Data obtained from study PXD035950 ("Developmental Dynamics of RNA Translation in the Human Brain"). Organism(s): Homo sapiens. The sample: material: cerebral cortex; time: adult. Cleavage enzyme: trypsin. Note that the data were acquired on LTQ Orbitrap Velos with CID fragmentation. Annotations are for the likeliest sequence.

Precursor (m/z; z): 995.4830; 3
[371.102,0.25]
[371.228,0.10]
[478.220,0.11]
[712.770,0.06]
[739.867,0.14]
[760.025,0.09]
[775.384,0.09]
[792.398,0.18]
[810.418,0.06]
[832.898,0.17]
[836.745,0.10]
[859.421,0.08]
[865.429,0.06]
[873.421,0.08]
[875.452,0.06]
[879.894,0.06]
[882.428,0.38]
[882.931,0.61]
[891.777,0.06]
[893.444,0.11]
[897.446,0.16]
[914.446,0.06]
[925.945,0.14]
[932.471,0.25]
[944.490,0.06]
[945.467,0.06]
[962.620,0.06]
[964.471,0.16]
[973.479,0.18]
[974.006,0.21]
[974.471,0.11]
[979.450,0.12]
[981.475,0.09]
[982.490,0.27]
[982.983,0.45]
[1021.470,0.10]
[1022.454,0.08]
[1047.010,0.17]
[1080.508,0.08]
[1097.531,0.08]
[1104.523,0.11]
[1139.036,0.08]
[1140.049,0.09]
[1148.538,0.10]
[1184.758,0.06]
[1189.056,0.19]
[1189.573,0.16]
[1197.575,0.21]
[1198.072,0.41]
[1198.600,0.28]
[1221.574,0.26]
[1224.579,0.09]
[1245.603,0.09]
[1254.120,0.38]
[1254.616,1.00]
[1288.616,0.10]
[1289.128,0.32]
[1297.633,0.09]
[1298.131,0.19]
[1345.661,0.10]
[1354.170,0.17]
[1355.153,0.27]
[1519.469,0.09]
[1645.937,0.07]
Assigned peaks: [(478.220, "y(5)"), (1021.470, "y(10)"), (1221.574, "y(12)"), (1288.616, "y(26)++"), (792.398, "b(8)"), (893.444, "b(9)"), (964.471, "b(10)"), (739.867, "b(15)++"), (775.384, "b(16)++"), (832.898, "b(17)++"), (882.428, "b(18)++"), (925.945, "b(19)++"), (982.490, "b(20)++"), (1047.010, "b(21)++"), (1104.523, "b(22)++"), (1197.575, "b(24)++"), (1254.120, "b(25)++"), (1297.633, "b(26)++"), (1354.170, "b(27)++"), (873.421, "b(18)-H2O++"), (973.479, "b(20)-H2O++"), (1139.036, "b(23)-H2O++"), (1189.056, "b(24)-NH3++"), (1245.603, "b(25)-NH3++"), (1289.128, "b(26)-NH3++"), (1345.661, "b(27)-NH3++"), (882.931, "b(18)++ M+1"), (982.983, "b(20)++ M+1"), (1198.072, "b(24)++ M+1"), (1254.616, "b(25)++ M+1"), (1298.131, "b(26)++ M+1")]
First choice: HVGDLGNVTADKDGVADVSIEDSVISLSGD
Reliability: high, 99%
Modifications: none
Chemical formula: C124H202N34O51
Matched intensity: 66%
Cleavages seen: 16 of 29
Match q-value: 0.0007
Protein: Superoxide dismutase [Cu-Zn] (SOD1, P00441)
Residues: 81-110
Organism: Homo sapiens
Termini: one end was not made by the enzyme
Order not fixed by the main ion series: H1-D4, L5-V8, D11-V15, S23-V24, S28-D30